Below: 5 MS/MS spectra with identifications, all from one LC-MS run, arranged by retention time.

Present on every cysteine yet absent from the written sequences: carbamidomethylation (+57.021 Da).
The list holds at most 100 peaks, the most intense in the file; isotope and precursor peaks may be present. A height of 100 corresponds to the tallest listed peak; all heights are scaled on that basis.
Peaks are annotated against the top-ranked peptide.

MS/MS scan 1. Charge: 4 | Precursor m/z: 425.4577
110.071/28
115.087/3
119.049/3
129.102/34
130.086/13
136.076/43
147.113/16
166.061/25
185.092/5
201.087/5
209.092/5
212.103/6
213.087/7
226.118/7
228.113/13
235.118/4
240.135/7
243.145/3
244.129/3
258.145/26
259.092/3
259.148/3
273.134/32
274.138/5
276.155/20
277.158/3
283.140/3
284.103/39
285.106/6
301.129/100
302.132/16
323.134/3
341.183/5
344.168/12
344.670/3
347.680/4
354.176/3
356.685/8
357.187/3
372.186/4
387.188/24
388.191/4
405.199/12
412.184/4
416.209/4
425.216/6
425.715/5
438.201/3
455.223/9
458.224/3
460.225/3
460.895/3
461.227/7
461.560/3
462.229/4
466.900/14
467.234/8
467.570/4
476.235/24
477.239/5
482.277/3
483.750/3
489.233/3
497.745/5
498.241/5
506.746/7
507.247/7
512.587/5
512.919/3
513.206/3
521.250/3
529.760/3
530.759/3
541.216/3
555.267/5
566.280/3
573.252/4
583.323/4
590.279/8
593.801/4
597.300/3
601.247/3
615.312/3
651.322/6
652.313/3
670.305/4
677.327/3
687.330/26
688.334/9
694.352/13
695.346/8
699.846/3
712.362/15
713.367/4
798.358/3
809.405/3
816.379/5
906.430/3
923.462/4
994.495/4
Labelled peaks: 147.113 is y1 | 276.155 is y2 | 405.199 is y3 | 476.235 is y4 | 590.279 is y5 | 687.330 is y6 | 344.168 is y6^2 | 816.379 is y7 | 529.760 is y9^2 | 593.801 is y10^2 | 651.322 is y11^2 | 699.846 is y12^2 | 466.900 is y12^3 | 512.587 is y13^3 | 301.129 is b2 | 513.206 is b4 | 506.746 is b8^2 | 555.267 is b9^2 | 129.102 is y1-H2O | 130.086 is y1-NH3 | 258.145 is y2-H2O | 387.188 is y3-H2O | 458.224 is y4-H2O | 573.252 is y5-NH3 | 670.305 is y6-NH3 | 798.358 is y7-H2O | 521.250 is y9-NH3^2 | 497.745 is b8-H2O^2 | 273.134 is a2 | 185.092 is int(PD-CO) | 201.087 is int(AE) | 212.103 is int(PN) | 213.087 is int(PD) | 235.118 is int(HP) | 243.145 is int(KN) | 244.129 is int(DK) | 259.092 is int(EE) | 283.140 is int(PNA) | 341.183 is int(PDK) | 354.176 is int(NKE-H2O) | 372.186 is int(NKE) | 412.184 is int(EPNA) | 455.223 is int(PDKN) | 583.323 is int(PDKNK) | 712.362 is int(PDKNKE) | 110.071 is imm. H | 136.076 is imm. Y | 259.148 is y2-H2O iso1 | 274.138 is a2 iso1 | 277.158 is y2 iso1 | 302.132 is b2 iso1 | 344.670 is y6^2 iso1 | 388.191 is y3-H2O iso1 | 467.234 is y12^3 iso1 | 467.570 is y12^3 iso2 | 477.239 is y4 iso1 | 507.247 is b8^2 iso1 | 512.919 is y13^3 iso1 | 688.334 is y6 iso1 | 713.367 is int(PDKNKE) iso1
Call: YHPDKNKEPNAEEK
Reliability: near certain
Formula: C73H111N21O26 | Explained intensity: 74% | Measured neutral mass: 1697.802 Da

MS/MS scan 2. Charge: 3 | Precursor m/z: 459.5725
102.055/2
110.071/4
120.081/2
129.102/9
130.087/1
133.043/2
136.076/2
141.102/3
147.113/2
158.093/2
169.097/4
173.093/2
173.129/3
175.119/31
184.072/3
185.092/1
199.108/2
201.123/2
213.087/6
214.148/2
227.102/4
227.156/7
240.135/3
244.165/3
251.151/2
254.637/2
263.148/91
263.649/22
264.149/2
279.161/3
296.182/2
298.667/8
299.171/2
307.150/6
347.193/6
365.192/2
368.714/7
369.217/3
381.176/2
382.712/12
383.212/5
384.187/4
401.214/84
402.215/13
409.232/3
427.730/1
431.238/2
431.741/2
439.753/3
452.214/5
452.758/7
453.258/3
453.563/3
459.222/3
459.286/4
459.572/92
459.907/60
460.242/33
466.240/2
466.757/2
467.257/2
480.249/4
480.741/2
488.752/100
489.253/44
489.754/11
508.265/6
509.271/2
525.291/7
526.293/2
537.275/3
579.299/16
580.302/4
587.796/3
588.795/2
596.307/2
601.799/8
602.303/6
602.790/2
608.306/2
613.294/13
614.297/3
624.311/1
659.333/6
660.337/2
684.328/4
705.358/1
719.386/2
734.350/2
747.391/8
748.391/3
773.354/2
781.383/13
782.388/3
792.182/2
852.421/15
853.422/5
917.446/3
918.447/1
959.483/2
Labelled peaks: 175.119 is y1 | 401.214 is y3 | 613.294 is y5 | 307.150 is y5^2 | 684.328 is y6 | 781.383 is y7 | 852.421 is y8 | 525.291 is b4 | 263.148 is b4^2 | 298.667 is b5^2 | 347.193 is b6^2 | 382.712 is b7^2 | 431.238 is b8^2 | 488.752 is b9^2 | 537.275 is b10^2 | 601.799 is b11^2 | 158.093 is y1-NH3 | 384.187 is y3-NH3 | 296.182 is b2-NH3 | 508.265 is b4-NH3 | 254.637 is b4-NH3^2 | 579.299 is b5-NH3 | 747.391 is b7-NH3 | 459.572 is precursor^3 | 141.102 is int(AP-CO) | 169.097 is int(AP) | 185.092 is int(PD-CO) | 199.108 is int(PE-CO) | 213.087 is int(PD) | 227.102 is int(PE) | 240.135 is int(APA) | 381.176 is int(PDAP) | 452.214 is int(PDAPA) | 102.055 is imm. E | 263.649 is b4^2 iso1 | 264.149 is b4^2 iso2 | 299.171 is b5^2 iso1 | 383.212 is b7^2 iso1 | 402.215 is y3 iso1 | 431.741 is b8^2 iso1 | 459.907 is precursor^3 iso1 | 460.242 is precursor^3 iso2 | 489.253 is b9^2 iso1 | 489.754 is b9^2 iso2 | 509.271 is b4-NH3 iso1 | 526.293 is b4 iso1 | 580.302 is b5-NH3 iso1 | 602.303 is b11^2 iso1 | 614.297 is y5 iso1 | 748.391 is b7-NH3 iso1 | 782.388 is y7 iso1 | 853.422 is y8 iso1
Call: RRPDAPAPDPER
Reliability: near certain
Formula: C57H93N21O19 | Explained intensity: 85% | Measured neutral mass: 1375.696 Da

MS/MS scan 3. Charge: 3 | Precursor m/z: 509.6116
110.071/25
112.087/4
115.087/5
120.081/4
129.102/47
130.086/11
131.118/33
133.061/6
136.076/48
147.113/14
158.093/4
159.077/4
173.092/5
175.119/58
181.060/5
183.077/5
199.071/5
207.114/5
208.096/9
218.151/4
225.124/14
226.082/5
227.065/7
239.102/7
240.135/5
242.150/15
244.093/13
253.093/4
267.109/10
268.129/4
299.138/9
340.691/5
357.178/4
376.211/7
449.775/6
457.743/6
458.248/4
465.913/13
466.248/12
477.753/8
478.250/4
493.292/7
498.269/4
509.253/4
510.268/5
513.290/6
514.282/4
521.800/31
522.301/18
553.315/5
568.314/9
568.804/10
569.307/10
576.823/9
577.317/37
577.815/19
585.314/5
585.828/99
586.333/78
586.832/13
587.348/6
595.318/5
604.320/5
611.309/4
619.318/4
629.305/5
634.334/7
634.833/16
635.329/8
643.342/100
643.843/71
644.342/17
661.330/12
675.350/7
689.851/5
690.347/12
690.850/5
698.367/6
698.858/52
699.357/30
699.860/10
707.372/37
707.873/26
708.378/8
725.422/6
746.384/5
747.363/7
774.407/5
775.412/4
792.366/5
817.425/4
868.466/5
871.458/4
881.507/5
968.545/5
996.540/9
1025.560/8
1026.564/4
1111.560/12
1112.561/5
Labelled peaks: 175.119 is y1 | 449.775 is y7^2 | 493.292 is y8^2 | 521.800 is y9^2 | 585.828 is y10^2 | 643.342 is y11^2 | 707.372 is y12^2 | 242.150 is b2 | 357.178 is b3 | 158.093 is y1-NH3 | 725.422 is y5-NH3 | 881.507 is y7-NH3 | 968.545 is y8-NH3 | 1025.560 is y9-NH3 | 513.290 is y9-NH3^2 | 576.823 is y10-H2O^2 | 577.317 is y10-NH3^2 | 634.334 is y11-H2O^2 | 634.833 is y11-NH3^2 | 698.367 is y12-H2O^2 | 698.858 is y12-NH3^2 | 225.124 is b2-NH3 | 244.093 is int(QD) | 112.087 is imm. R-NH3 | 522.301 is y9^2 iso1 | 577.815 is y10-NH3^2 iso1 | 586.333 is y10^2 iso1 | 586.832 is y10^2 iso2 | 635.329 is y11-NH3^2 iso1 | 643.843 is y11^2 iso1 | 644.342 is y11^2 iso2 | 699.357 is y12-NH3^2 iso1 | 699.860 is y12-NH3^2 iso2 | 707.873 is y12^2 iso1 | 708.378 is y12^2 iso2 | 1026.564 is y9-NH3 iso1
Call: LQDQGSGVRPWKR
Reliability: near certain
Formula: C66H107N23O19 | Explained intensity: 61% | Measured neutral mass: 1525.813 Da

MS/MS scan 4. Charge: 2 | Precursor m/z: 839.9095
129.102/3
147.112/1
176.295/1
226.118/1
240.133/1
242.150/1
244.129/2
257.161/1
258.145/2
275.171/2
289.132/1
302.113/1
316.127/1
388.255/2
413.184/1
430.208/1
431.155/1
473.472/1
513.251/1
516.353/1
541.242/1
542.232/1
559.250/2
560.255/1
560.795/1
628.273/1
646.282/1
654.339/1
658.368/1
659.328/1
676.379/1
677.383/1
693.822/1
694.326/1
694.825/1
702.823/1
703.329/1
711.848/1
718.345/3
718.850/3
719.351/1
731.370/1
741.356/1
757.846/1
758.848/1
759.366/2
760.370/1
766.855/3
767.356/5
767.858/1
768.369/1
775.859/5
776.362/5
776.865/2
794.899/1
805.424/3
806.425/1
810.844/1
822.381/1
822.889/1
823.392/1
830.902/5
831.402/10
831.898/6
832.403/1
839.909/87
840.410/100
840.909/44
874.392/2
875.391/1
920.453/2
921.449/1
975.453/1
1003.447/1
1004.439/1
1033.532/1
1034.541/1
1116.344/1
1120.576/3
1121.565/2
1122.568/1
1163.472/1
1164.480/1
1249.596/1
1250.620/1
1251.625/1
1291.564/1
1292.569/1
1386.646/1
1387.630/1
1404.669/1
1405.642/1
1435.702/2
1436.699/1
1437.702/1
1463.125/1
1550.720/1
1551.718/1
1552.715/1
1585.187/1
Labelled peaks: 147.112 is y1 | 275.171 is y2 | 388.255 is y3 | 516.353 is y4 | 676.379 is y5 | 805.424 is y6 | 920.453 is y7 | 1033.532 is y8 | 1249.596 is y10 | 718.345 is y11^2 | 1550.720 is y12 | 775.859 is y12^2 | 244.129 is b2 | 430.208 is b3 | 559.250 is b4 | 646.282 is b5 | 759.366 is b6 | 874.392 is b7 | 1163.472 is b9 | 1291.564 is b10 | 702.823 is b11^2 | 766.855 is b12^2 | 129.102 is y1-H2O | 257.161 is y2-H2O | 258.145 is y2-NH3 | 226.118 is b2-H2O | 413.184 is b3-NH3 | 541.242 is b4-H2O | 628.273 is b5-H2O | 741.356 is b6-H2O | 1386.646 is b11-H2O | 1387.630 is b11-NH3 | 693.822 is b11-H2O^2 | 757.846 is b12-H2O^2 | 731.370 is a6 | 830.902 is precursor-H2O^2 | 831.402 is precursor-NH3^2 | 839.909 is precursor^2 | 242.150 is int(LQ) | 289.132 is int(CK) | 302.113 is int(DW) | 316.127 is int(WE) | 431.155 is int(DWE) | 560.255 is b4 iso1 | 677.383 is y5 iso1 | 694.326 is b11-H2O^2 iso1 | 694.825 is b11-H2O^2 iso2 | 703.329 is b11^2 iso1 | 718.850 is y11^2 iso1 | 719.351 is y11^2 iso2 | 760.370 is b6 iso1 | 767.356 is b12^2 iso1 | 767.858 is b12^2 iso2 | 776.362 is y12^2 iso1 | 776.865 is y12^2 iso2 | 806.425 is y6 iso1 | 831.898 is precursor-NH3^2 iso1 | 832.403 is precursor-NH3^2 iso2 | 840.410 is precursor^2 iso1 | 840.909 is precursor^2 iso2 | 875.391 is b7 iso1 | 921.449 is y7 iso1 | 1034.541 is y8 iso1 | 1164.480 is b9 iso1 | 1292.569 is b10 iso1 | 1551.718 is y12 iso1 | 1552.715 is y12 iso2
Call: KDWESLDECKLQK
Reliability: near certain
Formula: C72H115N19O25S | Explained intensity: 93% | Measured neutral mass: 1677.804 Da

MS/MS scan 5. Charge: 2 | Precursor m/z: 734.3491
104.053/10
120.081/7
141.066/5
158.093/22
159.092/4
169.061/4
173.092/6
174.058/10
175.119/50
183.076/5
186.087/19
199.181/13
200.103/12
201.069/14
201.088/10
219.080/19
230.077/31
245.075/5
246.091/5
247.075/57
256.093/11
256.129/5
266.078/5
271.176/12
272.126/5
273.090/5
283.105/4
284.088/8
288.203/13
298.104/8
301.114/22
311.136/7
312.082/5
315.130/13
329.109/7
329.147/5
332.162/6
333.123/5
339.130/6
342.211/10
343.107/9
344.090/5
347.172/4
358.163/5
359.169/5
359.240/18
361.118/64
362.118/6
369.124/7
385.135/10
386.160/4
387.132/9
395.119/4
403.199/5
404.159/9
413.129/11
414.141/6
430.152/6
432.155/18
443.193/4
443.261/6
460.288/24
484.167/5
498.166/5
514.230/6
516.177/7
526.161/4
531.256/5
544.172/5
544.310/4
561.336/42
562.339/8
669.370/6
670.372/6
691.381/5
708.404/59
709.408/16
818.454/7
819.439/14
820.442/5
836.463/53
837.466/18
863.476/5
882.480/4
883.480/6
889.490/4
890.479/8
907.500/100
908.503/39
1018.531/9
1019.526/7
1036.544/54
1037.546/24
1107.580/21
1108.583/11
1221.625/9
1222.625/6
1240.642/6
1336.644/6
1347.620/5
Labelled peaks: 175.119 is y1 | 288.203 is y2 | 359.240 is y3 | 460.288 is y4 | 561.336 is y5 | 708.404 is y6 | 836.463 is y7 | 907.500 is y8 | 1036.544 is y9 | 1107.580 is y10 | 1221.625 is y11 | 1336.644 is y12 | 247.075 is b2 | 361.118 is b3 | 432.155 is b4 | 158.093 is y1-NH3 | 271.176 is y2-NH3 | 342.211 is y3-NH3 | 443.261 is y4-NH3 | 544.310 is y5-NH3 | 691.381 is y6-NH3 | 818.454 is y7-H2O | 819.439 is y7-NH3 | 889.490 is y8-H2O | 890.479 is y8-NH3 | 1018.531 is y9-H2O | 343.107 is b3-H2O | 344.090 is b3-NH3 | 414.141 is b4-H2O | 544.172 is b5-NH3 | 219.080 is a2 | 333.123 is a3 | 404.159 is a4 | 173.092 is int(TA) | 183.076 is int(AE-H2O) | 186.087 is int(NA) | 200.103 is int(AQ) | 201.088 is int(AE) | 230.077 is int(DN) | 272.126 is int(AEA) | 301.114 is int(DNA) | 311.136 is int(EAQ-H2O) | 315.130 is int(NAE) | 329.147 is int(EAQ) | 347.172 is int(AQF) | 104.053 is imm. M | 120.081 is imm. F | 362.118 is b3 iso1 | 562.339 is y5 iso1 | 709.408 is y6 iso1 | 820.442 is y7-NH3 iso1 | 837.466 is y7 iso1 | 908.503 is y8 iso1 | 1019.526 is y9-H2O iso1 | 1037.546 is y9 iso1 | 1108.583 is y10 iso1 | 1222.625 is y11 iso1
Call: MDNAEAQFTTALR
Reliability: near certain
Formula: C61H98N18O22S | Explained intensity: 79% | Measured neutral mass: 1466.684 Da

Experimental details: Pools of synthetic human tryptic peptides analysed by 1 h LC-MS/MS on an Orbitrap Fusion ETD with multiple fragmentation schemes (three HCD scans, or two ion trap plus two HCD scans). Recorded for this sample: run type: standard. Note that fragmentation was by HCD. Sample: chemically synthesised peptides.